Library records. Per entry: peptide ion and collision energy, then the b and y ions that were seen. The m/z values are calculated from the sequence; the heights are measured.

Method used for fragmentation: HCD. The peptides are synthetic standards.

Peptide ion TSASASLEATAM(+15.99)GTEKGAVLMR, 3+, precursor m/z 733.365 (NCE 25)
175.119 <4%>[y1]  189.087 <19%>[b2]  260.124 <6%>[b3]
347.156 <11%>[b4]  418.193 <6%>[b5]  640.328 <14%>[y12++]
690.852 <20%>[y13++]  726.371 <33%>[y14++]  747.352 <4%>[b8]
790.892 <64%>[y15++]  818.389 <4%>[b9]  847.434 <44%>[y16++]
890.950 <100%>[y17++]  926.469 <56%>[y18++]  969.985 <74%>[y19++]
1005.503 <64%>[y20++]  1049.019 <9%>[y21++]

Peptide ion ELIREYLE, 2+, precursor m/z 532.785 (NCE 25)
148.060 <100%>[y1]  243.134 <19%>[b2]  261.145 <45%>[y2]
402.716 <13%>[b6++]  424.208 <3%>[y3]  459.258 <4%>[b7++]
512.319 <3%>[b4]  641.362 <6%>[b5]  709.352 <20%>[y5]
804.425 <66%>[b6]  822.436 <41%>[y6]  917.509 <74%>[b7]

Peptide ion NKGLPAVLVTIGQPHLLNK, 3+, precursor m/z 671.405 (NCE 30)
147.113 <27%>[y1]  243.145 <20%>[b2]  244.166 <31%>[y4++]
261.156 <20%>[y2]  300.167 <15%>[b3]  340.708 <9%>[b7++]
361.221 <9%>[y6++]  374.240 <7%>[y3]  397.250 <16%>[b8++]
413.251 <50%>[b4]  446.784 <7%>[b9++]  487.324 <6%>[y4]
497.308 <8%>[b10++]  510.303 <19%>[b5]  581.341 <27%>[b6]
582.361 <7%>[b12++]  680.409 <87%>[b7]  721.436 <86%>[y6]
763.446 <5%>[b15++]  793.493 <54%>[b8]  800.483 <16%>[y15++]
892.561 <18%>[b9]  906.516 <100%>[y8]  993.609 <20%>[b10]
1019.600 <36%>[y9]  1120.647 <57%>[y10]  1219.716 <21%>[y11]

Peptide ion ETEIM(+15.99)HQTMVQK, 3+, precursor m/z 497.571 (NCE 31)
147.113 <43%>[y1]  231.098 <10%>[b2]  275.171 <22%>[y2]
374.240 <21%>[y3]  436.226 <41%>[y7++]  505.280 <23%>[y4]
509.744 <100%>[y8++]  566.286 <77%>[y9++]  606.328 <24%>[y5]
630.807 <38%>[y10++]  681.331 <16%>[y11++]  734.387 <25%>[y6]
871.445 <20%>[y7]

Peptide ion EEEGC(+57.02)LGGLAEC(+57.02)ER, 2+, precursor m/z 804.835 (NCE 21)
175.119 <5%>[y1]  259.092 <6%>[b2]  304.162 <4%>[y2]
388.135 <6%>[b3]  445.157 <2%>[b4]  464.192 <17%>[y3]
582.760 <3%>[y10++]  593.235 <26%>[y4]  605.187 <10%>[b5]
611.271 <6%>[y11++]  664.272 <50%>[y5]  675.792 <31%>[y12++]
718.271 <18%>[b6]  740.314 <2%>[y13++]  775.293 <8%>[b7]
777.356 <11%>[y6]  832.314 <4%>[b8]  834.377 <31%>[y7]
891.399 <100%>[y8]  945.398 <13%>[b9]  1004.483 <34%>[y9]
1016.435 <6%>[b10]  1145.478 <5%>[b11]  1164.514 <7%>[y10]
1221.535 <14%>[y11]  1350.578 <4%>[y12]

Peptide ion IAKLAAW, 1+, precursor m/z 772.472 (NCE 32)
185.128 <17%>[b2]  205.097 <11%>[y1]  276.134 <10%>[y2]
313.223 <45%>[b3]  426.307 <100%>[b4]  497.345 <65%>[b5]
568.382 <55%>[b6]  588.350 <23%>[y5]  659.388 <9%>[y6]

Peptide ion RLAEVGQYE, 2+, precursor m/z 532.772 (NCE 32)
148.060 <25%>[y1]  311.124 <42%>[y2]  313.685 <5%>[b6++]
341.230 <3%>[b3]  459.246 <3%>[b8++]  470.272 <27%>[b4]
569.341 <30%>[b5]  626.362 <22%>[b6]  754.421 <100%>[b7]
917.484 <15%>[b8]

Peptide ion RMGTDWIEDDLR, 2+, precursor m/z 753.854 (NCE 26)
175.119 <6%>[y1]  288.203 <100%>[y2]  403.230 <14%>[y3]
518.257 <4%>[y4]  561.245 <28%>[b5]  860.408 <1%>[b7]
946.463 <21%>[y7]  989.451 <5%>[b8]  1104.478 <12%>[b9]
1219.505 <71%>[b10]  1332.589 <3%>[b11]  1350.599 <3%>[y11]

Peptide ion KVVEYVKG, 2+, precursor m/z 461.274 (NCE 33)
204.134 <100%>[y2]  228.171 <29%>[b2]  303.203 <18%>[y3]
327.239 <12%>[b3]  456.282 <6%>[b4]  466.266 <18%>[y4]
595.309 <12%>[y5]  619.345 <24%>[b5]  694.377 <41%>[y6]
718.413 <12%>[b6]  793.445 <24%>[y7]

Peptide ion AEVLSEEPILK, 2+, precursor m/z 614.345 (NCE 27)
147.113 <5%>[y1]  201.087 <84%>[b2]  260.197 <5%>[y2]
300.155 <72%>[b3]  413.239 <9%>[b4]  464.771 <4%>[y8++]
470.334 <21%>[y4]  500.271 <3%>[b5]  514.305 <6%>[y9++]
599.376 <11%>[y5]  728.419 <18%>[y6]  758.357 <1%>[b7]
815.451 <100%>[y7]  928.535 <60%>[y8]  1027.603 <22%>[y9]

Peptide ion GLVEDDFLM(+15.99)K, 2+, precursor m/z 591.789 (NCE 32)
147.113 <8%>[y1]  171.113 <60%>[b2]  270.181 <20%>[b3]
294.148 <35%>[y2]  399.224 <3%>[b4]  407.232 <17%>[y3]
506.736 <7%>[y8++]  554.301 <18%>[y4]  669.328 <19%>[y5]
784.355 <71%>[y6]  913.397 <100%>[y7]  1012.466 <42%>[y8]

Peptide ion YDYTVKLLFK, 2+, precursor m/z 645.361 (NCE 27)
147.113 <33%>[y1]  279.098 <50%>[b2]  294.181 <26%>[y2]
407.265 <12%>[y3]  424.784 <7%>[y7++]  442.161 <6%>[b3]
506.315 <100%>[y8++]  520.349 <14%>[y4]  543.209 <11%>[b4]
563.829 <41%>[y9++]  648.444 <33%>[y5]  747.513 <33%>[y6]
848.560 <60%>[y7]  883.456 <19%>[b7]  996.540 <21%>[b8]
1011.624 <56%>[y8]  1126.651 <21%>[y9]  1143.609 <12%>[b9]